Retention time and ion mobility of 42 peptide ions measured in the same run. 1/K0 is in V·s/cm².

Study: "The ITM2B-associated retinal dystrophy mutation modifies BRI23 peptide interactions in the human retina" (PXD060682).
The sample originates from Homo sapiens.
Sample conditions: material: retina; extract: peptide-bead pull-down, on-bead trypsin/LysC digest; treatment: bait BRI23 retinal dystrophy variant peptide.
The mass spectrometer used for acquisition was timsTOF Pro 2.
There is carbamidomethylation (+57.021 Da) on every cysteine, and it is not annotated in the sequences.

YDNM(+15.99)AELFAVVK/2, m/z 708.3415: 40.6 min, 1/K0 0.998
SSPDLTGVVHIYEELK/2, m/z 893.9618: 39.4 min, 1/K0 1.180
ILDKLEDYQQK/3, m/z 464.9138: 17.6 min, 1/K0 0.820
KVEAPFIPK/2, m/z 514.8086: 19.6 min, 1/K0 0.910
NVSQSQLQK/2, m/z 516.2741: 6.9 min, 1/K0 0.835
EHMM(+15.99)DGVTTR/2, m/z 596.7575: 10.1 min, 1/K0 0.878
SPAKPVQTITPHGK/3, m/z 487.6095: 7.9 min, 1/K0 0.808
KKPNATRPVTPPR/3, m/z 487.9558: 5.6 min, 1/K0 0.783
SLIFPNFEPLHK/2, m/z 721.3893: 36.6 min, 1/K0 1.008
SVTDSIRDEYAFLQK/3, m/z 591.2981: 32.1 min, 1/K0 0.845
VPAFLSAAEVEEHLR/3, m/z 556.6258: 36.0 min, 1/K0 0.850
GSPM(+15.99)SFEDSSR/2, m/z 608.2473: 15.5 min, 1/K0 0.880
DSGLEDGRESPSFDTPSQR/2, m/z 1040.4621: 16.5 min, 1/K0 1.161
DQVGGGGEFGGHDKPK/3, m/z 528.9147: 7.9 min, 1/K0 0.801
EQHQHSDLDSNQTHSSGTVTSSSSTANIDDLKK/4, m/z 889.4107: 11.9 min, 1/K0 1.087
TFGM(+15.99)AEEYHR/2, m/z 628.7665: 15.3 min, 1/K0 0.950
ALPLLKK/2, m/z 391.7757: 15.8 min, 1/K0 0.754
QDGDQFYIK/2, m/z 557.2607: 19.1 min, 1/K0 0.886
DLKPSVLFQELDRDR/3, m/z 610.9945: 36.2 min, 1/K0 0.905
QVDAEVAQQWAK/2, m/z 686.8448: 21.7 min, 1/K0 0.964
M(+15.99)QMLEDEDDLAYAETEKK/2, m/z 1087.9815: 26.8 min, 1/K0 1.221
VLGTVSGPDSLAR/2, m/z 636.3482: 20.0 min, 1/K0 0.943
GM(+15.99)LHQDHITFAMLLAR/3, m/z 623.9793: 35.0 min, 1/K0 0.909
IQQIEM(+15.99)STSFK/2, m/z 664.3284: 23.9 min, 1/K0 0.959
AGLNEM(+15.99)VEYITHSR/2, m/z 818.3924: 38.2 min, 1/K0 1.109
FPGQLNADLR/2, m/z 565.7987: 24.9 min, 1/K0 0.925
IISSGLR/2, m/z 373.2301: 12.8 min, 1/K0 0.759
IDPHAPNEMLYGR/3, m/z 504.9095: 21.0 min, 1/K0 0.795
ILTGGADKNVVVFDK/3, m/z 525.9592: 22.6 min, 1/K0 0.786
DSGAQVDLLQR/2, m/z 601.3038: 21.5 min, 1/K0 0.909
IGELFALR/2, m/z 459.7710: 33.2 min, 1/K0 0.818
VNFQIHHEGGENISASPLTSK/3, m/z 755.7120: 21.2 min, 1/K0 0.931
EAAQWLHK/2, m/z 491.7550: 12.9 min, 1/K0 0.835
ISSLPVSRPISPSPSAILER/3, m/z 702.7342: 31.6 min, 1/K0 0.902
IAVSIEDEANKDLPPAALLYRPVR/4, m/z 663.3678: 35.1 min, 1/K0 0.972
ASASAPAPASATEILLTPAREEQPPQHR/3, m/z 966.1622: 29.8 min, 1/K0 1.199
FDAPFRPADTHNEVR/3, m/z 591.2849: 18.2 min, 1/K0 0.856
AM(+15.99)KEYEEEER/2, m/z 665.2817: 7.6 min, 1/K0 0.962
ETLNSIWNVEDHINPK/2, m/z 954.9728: 33.1 min, 1/K0 1.169
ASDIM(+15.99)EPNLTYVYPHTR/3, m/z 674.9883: 31.0 min, 1/K0 0.937
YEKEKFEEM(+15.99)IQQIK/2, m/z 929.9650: 29.6 min, 1/K0 1.216
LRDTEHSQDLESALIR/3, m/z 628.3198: 21.4 min, 1/K0 0.872